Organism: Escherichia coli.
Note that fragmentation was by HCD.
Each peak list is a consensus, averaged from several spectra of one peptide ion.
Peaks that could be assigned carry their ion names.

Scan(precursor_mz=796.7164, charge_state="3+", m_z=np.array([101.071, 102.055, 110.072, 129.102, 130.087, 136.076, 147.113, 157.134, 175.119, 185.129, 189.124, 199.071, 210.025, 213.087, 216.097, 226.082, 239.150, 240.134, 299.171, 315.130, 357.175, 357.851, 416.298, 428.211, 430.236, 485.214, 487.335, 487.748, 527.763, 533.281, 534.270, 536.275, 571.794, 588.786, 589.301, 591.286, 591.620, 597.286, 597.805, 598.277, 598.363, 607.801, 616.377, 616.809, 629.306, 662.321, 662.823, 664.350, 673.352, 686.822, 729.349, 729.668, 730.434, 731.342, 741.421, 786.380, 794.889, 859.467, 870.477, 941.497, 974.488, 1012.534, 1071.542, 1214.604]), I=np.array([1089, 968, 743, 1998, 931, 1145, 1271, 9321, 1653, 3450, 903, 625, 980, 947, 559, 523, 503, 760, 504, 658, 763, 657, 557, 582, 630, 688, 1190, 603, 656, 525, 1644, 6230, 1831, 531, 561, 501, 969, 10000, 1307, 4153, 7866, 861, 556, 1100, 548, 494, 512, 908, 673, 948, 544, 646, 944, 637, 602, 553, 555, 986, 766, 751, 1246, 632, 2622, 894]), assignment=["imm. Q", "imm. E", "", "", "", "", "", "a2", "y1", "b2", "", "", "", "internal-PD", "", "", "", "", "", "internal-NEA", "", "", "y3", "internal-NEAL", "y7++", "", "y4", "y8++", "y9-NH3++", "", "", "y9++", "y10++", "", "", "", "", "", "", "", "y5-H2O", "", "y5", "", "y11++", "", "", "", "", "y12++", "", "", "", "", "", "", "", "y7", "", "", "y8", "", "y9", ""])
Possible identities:
1. AIQKELGEM[+15.9949]DDAPDENEALKR: very high
Formula: C98H162N28O39S
Theoretical neutral mass: 2387.1275 Da
Cleavages seen: 11 of 20
Species: Escherichia coli